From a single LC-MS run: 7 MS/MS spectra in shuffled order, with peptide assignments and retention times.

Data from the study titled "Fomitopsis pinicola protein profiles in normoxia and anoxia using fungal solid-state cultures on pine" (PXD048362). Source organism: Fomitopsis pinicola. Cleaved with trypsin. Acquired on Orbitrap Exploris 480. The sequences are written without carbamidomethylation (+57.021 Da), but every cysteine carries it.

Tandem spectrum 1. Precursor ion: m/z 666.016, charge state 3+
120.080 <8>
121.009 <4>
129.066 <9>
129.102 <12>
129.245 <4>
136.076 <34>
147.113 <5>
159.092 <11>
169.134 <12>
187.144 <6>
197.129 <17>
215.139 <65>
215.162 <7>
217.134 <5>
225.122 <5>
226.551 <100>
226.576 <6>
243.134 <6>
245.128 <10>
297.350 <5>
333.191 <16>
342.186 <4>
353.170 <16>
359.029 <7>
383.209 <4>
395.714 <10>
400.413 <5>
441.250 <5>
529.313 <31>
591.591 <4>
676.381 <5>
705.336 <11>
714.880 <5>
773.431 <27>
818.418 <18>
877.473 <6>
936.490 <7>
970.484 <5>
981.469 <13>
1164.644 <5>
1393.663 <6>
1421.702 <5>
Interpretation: EIPVEHQNLYPFPVWK, very strong
What each peak is: imm(F) at 120.08, y(1)-H2O at 129.10, imm(Y) at 136.08, y(1) at 147.11, imm(W) at 159.09, internal-PV-CO at 169.13, internal-PV at 197.13, a(2) at 215.14, internal-PF-CO at 217.13, b(2)-H2O at 225.12, b(2) at 243.13, internal-PF at 245.13, y(2) at 333.19, internal-PVW at 383.21, internal-PFPV at 441.25, y(4) at 529.31, y(5) at 676.38, y(11)++ at 714.88, y(6) at 773.43, y(7) at 936.49
RT: 76.5 min

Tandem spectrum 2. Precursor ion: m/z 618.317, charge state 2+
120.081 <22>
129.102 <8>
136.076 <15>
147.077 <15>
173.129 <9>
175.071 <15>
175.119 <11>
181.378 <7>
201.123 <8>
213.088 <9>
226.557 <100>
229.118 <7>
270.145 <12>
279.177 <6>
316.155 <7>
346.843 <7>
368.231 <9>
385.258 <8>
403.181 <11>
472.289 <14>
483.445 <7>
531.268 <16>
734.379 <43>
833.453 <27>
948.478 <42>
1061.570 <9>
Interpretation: SSLDVDFSPLR, very strong
What each peak is: imm(F) at 120.08, a(2) at 147.08, internal-SL-CO at 173.13, b(2) at 175.07, y(1) at 175.12, internal-SL at 201.12, internal-LD at 229.12, b(3)-H2O at 270.15, y(3)-NH3 at 368.23, y(3) at 385.26, b(4) at 403.18, y(4) at 472.29, y(6) at 734.38, y(7) at 833.45, y(8) at 948.48, y(9) at 1061.57
RT: 69.8 min

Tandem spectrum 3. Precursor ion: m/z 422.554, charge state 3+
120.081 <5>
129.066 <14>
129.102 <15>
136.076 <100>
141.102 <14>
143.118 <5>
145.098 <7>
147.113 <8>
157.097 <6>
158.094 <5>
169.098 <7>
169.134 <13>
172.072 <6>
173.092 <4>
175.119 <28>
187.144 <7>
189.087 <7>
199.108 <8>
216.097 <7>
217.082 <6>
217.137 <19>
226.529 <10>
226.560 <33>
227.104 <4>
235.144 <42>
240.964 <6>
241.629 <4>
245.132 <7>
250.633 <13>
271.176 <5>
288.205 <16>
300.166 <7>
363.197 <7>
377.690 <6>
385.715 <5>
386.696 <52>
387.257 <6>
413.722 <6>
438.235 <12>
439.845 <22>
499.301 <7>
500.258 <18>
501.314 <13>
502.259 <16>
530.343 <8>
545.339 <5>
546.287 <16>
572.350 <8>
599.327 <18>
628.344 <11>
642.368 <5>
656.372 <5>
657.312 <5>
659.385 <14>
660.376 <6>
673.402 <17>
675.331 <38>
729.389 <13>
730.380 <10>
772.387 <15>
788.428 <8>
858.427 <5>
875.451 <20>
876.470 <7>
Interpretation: YVGASEENIRK, very strong
What each peak is: y(1)-H2O at 129.10, imm(Y) at 136.08, y(1) at 147.11, internal-GAS at 216.10, a(2) at 235.14, b(2)-H2O at 245.13, y(6)-H2O++ at 385.72, y(7)++ at 438.24, y(9)++ at 502.26, y(4) at 530.34, y(5) at 659.39, y(6) at 788.43, y(7)-NH3 at 858.43, y(7) at 875.45
RT: 15.1 min

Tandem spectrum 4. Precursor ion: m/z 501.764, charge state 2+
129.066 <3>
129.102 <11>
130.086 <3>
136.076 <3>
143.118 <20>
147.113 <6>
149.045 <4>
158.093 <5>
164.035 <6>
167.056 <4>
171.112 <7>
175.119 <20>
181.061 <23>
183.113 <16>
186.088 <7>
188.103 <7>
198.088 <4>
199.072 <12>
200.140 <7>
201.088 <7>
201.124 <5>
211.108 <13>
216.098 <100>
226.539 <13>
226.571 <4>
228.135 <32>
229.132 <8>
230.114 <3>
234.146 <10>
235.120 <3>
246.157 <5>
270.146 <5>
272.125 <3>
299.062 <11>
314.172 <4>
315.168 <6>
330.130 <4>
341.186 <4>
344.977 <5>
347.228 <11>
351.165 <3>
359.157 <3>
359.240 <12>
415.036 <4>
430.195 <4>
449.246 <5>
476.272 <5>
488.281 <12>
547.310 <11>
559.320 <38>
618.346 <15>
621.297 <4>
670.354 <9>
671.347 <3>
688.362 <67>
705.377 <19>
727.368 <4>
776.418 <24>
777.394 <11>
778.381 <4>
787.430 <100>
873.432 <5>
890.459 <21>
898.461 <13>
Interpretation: SQVEAELAR, very strong
What each peak is: y(1)-NH3 at 158.09, y(1) at 175.12, a(2) at 188.10, b(2)-H2O at 198.09, b(2)-NH3 at 199.07, internal-EA at 201.09, b(2) at 216.10, y(2)-NH3 at 229.13, y(2) at 246.16, internal-AEL at 314.17, b(3) at 315.17, internal-EAE at 330.13, y(3) at 359.24, y(8)-H2O++ at 449.25, y(4) at 488.28, y(5) at 559.32, y(6)-H2O at 670.35, y(6) at 688.36, y(7) at 787.43, y(8)-NH3 at 898.46
Probably co-isolated: LNASAAELSK [z=2] - y(1) at 147.11, b(2) at 228.14, y(2) at 234.15, y(3) at 347.23, y(4) at 476.27, y(5) at 547.31, y(6) at 618.35, y(7) at 705.38, y(8) at 776.42, y(9) at 890.46
RT: 23.3 min

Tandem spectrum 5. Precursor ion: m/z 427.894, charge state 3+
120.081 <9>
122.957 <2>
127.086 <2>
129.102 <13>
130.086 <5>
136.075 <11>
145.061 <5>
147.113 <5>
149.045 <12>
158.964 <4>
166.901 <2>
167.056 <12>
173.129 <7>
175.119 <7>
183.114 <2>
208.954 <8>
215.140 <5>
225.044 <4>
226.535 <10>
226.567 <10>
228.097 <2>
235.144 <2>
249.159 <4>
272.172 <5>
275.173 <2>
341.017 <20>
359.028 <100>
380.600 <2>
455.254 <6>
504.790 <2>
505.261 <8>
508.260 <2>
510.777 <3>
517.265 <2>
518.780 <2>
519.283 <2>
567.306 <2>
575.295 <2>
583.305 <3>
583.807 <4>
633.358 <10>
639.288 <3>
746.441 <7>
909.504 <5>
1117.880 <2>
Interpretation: DGTVYLKTEGAK, very strong
What each peak is: y(1)-H2O at 129.10, y(1)-NH3 at 130.09, imm(Y) at 136.08, a(2) at 145.06, y(1) at 147.11, y(3) at 275.17, y(8)++ at 455.25, y(9)++ at 504.79, y(5) at 505.26, y(6) at 633.36, y(7) at 746.44, y(8) at 909.50
RT: 21.8 min

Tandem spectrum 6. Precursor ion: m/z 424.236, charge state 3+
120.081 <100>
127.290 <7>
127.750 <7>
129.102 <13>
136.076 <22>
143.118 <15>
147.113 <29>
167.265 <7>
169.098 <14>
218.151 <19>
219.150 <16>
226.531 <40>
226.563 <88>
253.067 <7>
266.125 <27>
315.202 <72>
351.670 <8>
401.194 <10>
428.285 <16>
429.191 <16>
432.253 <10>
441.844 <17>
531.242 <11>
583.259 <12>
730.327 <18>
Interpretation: GAHYPGFLIPAK, very strong
What each peak is: imm(F) at 120.08, y(1)-H2O at 129.10, imm(Y) at 136.08, y(1) at 147.11, internal-PA at 169.10, y(2) at 218.15, b(3) at 266.13, y(3) at 315.20, a(4) at 401.19, y(4) at 428.29, b(4) at 429.19, b(6) at 583.26, b(7) at 730.33
RT: 49.1 min

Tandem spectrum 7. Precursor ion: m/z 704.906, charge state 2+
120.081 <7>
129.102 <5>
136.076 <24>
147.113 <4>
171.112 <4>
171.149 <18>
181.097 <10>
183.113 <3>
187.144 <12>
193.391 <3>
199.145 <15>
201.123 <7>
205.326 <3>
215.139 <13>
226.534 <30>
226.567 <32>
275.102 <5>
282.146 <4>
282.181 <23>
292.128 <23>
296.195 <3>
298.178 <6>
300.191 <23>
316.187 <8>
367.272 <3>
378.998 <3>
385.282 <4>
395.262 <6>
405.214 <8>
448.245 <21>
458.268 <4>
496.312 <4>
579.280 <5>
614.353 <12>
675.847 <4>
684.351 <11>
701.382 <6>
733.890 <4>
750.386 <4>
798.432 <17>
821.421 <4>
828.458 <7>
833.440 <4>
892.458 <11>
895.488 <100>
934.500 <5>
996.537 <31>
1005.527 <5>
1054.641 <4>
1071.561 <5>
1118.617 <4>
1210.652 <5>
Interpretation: VVTITPPSPAEGLK, very strong
What each peak is: y(1)-H2O at 129.10, y(1) at 147.11, internal-GL at 171.11, a(2) at 171.15, internal-VT-H2O at 183.11, internal-TI-CO at 187.14, b(2) at 199.15, internal-VT at 201.12, internal-TI at 215.14, internal-PPS at 282.15, b(3)-H2O at 282.18, internal-TIT-H2O at 298.18, b(3) at 300.19, internal-TIT at 316.19, b(4)-H2O at 395.26, y(9)++ at 448.25, b(5)-H2O at 496.31, internal-PPSPAE at 579.28, y(6) at 614.35, y(7)-NH3 at 684.35, y(7) at 701.38, y(8) at 798.43, y(9) at 895.49, y(10) at 996.54, y(12) at 1210.65
Probably co-isolated: YQLIAATM[Oxidation]LGQGK [z=2] - b(2) at 292.13, b(3) at 405.21, y(8) at 821.42, y(9) at 892.46, y(11) at 1118.62
RT: 55.3 min